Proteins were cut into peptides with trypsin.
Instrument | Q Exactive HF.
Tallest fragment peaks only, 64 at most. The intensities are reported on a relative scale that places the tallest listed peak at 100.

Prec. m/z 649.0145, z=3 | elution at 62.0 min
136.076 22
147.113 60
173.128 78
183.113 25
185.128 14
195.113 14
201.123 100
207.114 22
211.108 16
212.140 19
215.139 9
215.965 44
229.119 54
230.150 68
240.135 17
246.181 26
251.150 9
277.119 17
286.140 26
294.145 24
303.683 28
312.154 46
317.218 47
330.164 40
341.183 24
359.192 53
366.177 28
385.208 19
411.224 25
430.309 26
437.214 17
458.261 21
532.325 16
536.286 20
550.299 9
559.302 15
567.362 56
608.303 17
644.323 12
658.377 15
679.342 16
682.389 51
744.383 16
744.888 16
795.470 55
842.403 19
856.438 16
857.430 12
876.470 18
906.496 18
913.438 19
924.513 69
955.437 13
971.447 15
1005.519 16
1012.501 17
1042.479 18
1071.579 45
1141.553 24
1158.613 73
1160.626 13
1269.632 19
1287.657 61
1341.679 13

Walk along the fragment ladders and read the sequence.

The precursor ion at m/z 649.0145 carries charge 3+, so its neutral mass is 1944.022 Da.

y series (read from the C-terminus; start 19.018, water plus a proton):
y1 147.113: +128.095 = K
y2 246.181: +99.068 = V
y3 317.218: +71.037 = A
y4 430.309: +113.091 = L/I
y5 567.362: +137.053 = H
y6 682.389: +115.027 = D
y7 795.470: +113.081 = L/I
y8 924.513: +129.043 = E
y9 1071.579: +147.066 = F
y10 1158.613: +87.034 = S
y11 1287.657: +129.044 = E
MH+ minus the last y ion: 657.37 = an unassigned stretch

b ladder (N-terminus first), start = proton (1.007):
b2 230.150: +229.143 = a gap that fits K + T (order open)
b3 359.192: +129.042 = E
b4 458.261: +99.069 = V
b5 559.302: +101.041 = T
b6 658.377: +99.075 = V

That gives {229.143}EVTVESFELDHLAVK; these steps do not settle the rest. L stands for leucine or isoleucine, which have the same mass.

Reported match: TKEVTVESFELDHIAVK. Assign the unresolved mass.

229.143: TK, 229.143 by calculation
Total: 1944.020 Da calculated, 1944.022 Da from the precursor.

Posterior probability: 0.99
Annotated peaks:
mz,ion
147.113,y1
173.128,int VT-CO
183.113,int VT-H2O
185.128,int IA
201.123,int VT
211.108,int EV-H2O
212.140,b2-H2O
229.119,int EV
230.150,b2
246.181,y2
251.150,int HI
277.119,int FE
312.154,int EVT-H2O
317.218,y3
330.164,int EVT
341.183,b3-H2O
359.192,b3
366.177,int LDH
385.208,b7-H2O^2
430.309,y4
437.214,int DHIA
458.261,b4
559.302,b5
567.362,y5
644.323,y11^2
658.377,b6
682.389,y6
744.383,y13^2
744.888,y13^2+i
795.470,y7
856.438,b8-H2O
857.430,b8-NH3
906.496,y8-H2O
924.513,y8
1071.579,y9
1158.613,y10
1269.632,y11-H2O
1287.657,y11